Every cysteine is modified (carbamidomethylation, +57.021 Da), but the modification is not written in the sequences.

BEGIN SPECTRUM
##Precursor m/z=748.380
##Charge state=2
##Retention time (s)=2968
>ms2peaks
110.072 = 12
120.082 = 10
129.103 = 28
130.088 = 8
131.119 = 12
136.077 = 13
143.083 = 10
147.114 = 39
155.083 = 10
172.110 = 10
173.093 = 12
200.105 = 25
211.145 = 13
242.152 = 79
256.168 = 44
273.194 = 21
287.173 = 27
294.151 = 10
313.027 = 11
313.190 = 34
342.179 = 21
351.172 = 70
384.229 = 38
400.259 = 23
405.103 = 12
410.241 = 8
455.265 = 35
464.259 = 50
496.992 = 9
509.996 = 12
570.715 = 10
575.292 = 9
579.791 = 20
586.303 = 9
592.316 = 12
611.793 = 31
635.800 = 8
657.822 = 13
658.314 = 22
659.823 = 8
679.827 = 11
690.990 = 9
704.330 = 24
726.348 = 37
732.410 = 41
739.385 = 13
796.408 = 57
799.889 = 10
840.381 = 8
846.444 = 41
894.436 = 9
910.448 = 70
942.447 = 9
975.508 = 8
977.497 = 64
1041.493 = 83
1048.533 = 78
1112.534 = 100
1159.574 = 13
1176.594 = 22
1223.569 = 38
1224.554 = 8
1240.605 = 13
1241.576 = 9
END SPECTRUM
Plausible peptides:
  AAIQAMNGFQIGM(+15.99)K [99%]
Modifications: oxidation on M13 | Precursor neutral mass: 1494.745 Da | Order not fixed by the main ion series: none
Ions assigned: y1 at 147.114 | y2 at 294.151 | y3 at 351.172 | y4 at 464.259 | y5 at 592.316 | y6 at 739.385 | y7 at 796.408 | y8 at 910.448 | y9 at 1041.493 | y10 at 1112.534 | b2 at 143.083 | b3 at 256.168 | b4 at 384.229 | b5 at 455.265 | b6 at 586.303 | y1-H2O at 129.103 | y1-NH3 at 130.088 | y3-CH4SO at 287.173 | y4-CH4SO at 400.259 | y5-NH3 at 575.292 | y7-CH4SO at 732.410 | y9-CH4SO at 977.497 | y10-CH4SO at 1048.533 | y11-CH4SO at 1176.594 | y11-NH3 at 1223.569 | int QA-CO at 172.110 | int QA at 200.105 | int IQ at 242.152 | int AIQ at 313.190 | immonium F at 120.082

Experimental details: Sample organism: Homo sapiens. Tandem mass spectra were obtained by HCD.